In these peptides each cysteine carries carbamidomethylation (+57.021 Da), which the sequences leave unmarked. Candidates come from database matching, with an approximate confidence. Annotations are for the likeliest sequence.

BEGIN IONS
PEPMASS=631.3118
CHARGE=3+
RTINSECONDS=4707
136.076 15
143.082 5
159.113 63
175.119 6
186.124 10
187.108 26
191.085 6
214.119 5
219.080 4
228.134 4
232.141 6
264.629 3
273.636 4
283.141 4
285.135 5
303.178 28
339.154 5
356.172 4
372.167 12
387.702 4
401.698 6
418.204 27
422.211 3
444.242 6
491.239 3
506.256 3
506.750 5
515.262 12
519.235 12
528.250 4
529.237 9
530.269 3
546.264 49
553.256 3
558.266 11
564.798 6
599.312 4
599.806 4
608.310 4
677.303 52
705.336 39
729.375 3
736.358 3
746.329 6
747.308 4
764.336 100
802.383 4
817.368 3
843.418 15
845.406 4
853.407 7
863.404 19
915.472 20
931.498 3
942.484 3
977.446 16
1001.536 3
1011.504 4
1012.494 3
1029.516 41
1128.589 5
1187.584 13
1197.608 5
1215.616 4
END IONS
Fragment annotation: 175.119 -> y1+ +R, 232.141 -> y2+ +G, 303.178 -> y3+ +A, 418.204 -> y4+ +D, 546.264 -> y5+ +Q, 273.636 -> y5++, 677.303 -> y6+ +M, 339.154 -> y6++, 764.336 -> y7+ +S, 863.404 -> y8+ +V, 977.446 -> y9+ +N, 1187.584 -> y11+ +PI, 736.358 -> y13++ +HF, 853.407 -> y15++ +YA, 187.108 -> b2+ +SV, 558.266 -> b5+ +YAH, 705.336 -> b6+ +F, 802.383 -> b7+ +P, 401.698 -> b7++, 915.472 -> b8+ +I, 1029.516 -> b9+ +N, 515.262 -> b9++, 1128.589 -> b10+ +V, 564.798 -> b10++, 1215.616 -> b11+ +S, 608.310 -> b11++, 528.250 -> y5-H2O+, 529.237 -> y5-NH3+, 264.629 -> y5-H2O++, 746.329 -> y7-H2O+, 747.308 -> y7-NH3+, 1011.504 -> b9-H2O+, 1012.494 -> b9-NH3+, 506.256 -> b9-H2O++, 506.750 -> b9-NH3++, 1197.608 -> b11-H2O+, 599.312 -> b11-H2O++, 159.113 -> a2+, 530.269 -> a5+, 186.124 -> internal NV-CO, 191.085 -> internal SM-CO, 214.119 -> internal NV, 219.080 -> internal SM, 228.134 -> internal IN, 285.135 -> internal HF, 356.172 -> internal AHF, 372.167 -> internal YAH, 519.235 -> internal YAHF, 136.076 -> Imm-Y
Potential peptides:
- SVYAHFPINVSMQDAGR 0.99
Formula: C83H126N24O25S
Theoretical neutral mass: 1890.9047 Da

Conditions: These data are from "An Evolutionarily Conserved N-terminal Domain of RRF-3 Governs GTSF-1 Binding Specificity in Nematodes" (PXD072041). The study's record names Caenorhabditis briggsae and Pristionchus pacificus. The digesting enzyme was trypsin. Spectra were recorded on Q Exactive Plus using HCD fragmentation.